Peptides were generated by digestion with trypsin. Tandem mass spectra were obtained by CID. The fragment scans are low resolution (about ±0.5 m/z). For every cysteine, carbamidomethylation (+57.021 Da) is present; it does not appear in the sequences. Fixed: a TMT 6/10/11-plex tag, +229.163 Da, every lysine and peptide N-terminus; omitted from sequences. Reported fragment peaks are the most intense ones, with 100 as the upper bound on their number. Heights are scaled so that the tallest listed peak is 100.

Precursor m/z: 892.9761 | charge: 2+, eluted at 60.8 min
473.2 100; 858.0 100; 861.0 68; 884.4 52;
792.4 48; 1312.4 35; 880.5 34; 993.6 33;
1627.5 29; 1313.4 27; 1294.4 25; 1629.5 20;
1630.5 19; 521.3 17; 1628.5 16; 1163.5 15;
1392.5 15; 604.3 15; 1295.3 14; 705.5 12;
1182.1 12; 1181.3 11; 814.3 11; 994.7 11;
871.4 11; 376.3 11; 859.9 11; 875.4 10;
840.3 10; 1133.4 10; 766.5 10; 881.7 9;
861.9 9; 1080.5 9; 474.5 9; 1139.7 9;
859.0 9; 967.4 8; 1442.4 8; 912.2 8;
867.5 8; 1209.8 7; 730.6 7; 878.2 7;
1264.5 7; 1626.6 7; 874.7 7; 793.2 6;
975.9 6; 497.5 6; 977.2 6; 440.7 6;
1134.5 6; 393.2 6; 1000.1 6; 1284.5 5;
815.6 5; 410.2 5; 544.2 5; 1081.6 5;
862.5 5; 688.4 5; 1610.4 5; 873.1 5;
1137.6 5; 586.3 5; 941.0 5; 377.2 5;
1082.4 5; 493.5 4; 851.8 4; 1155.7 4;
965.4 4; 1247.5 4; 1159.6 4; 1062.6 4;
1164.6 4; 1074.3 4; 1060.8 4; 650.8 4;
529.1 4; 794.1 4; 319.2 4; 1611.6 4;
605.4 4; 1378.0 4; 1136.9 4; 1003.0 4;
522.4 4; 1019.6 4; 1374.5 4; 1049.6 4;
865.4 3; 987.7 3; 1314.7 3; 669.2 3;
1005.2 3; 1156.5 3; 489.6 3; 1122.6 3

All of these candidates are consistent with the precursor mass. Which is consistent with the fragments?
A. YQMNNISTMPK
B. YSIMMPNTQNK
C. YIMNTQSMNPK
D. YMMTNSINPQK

A, namely YQMNNISTMPK. Matched b and y ion counts: 17 for A, 4 for B, 5 for C and 3 for D.

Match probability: 0.99
Assigned peaks: y2 = 473.2 | prec-18(2+) = 884.4 | y5 = 792.4 | b9 = 1312.4 | b5 = 880.5 | b6 = 993.6 | b9+i = 1313.4 | b9-18 = 1294.4 | b2 = 521.3 | b8-18 = 1163.5 | y10 or b10-17 = 1392.5 | y3 = 604.3 | b9-18+i = 1295.3 | y4 = 705.5 | b6+i = 994.7 | y1 = 376.3 | y8 = 1133.4 | b4 = 766.5 | b7 = 1080.5 | y9 = 1264.5 | y5+i = 793.2 | y8+i = 1134.5 | b1 = 393.2 | b7+i = 1081.6 | y3-18 = 586.3 | a6 = 965.4 | y9-17 = 1247.5 | b7-18 = 1062.6 | y3+i = 605.4 | b2+i = 522.4 | y7 = 1019.6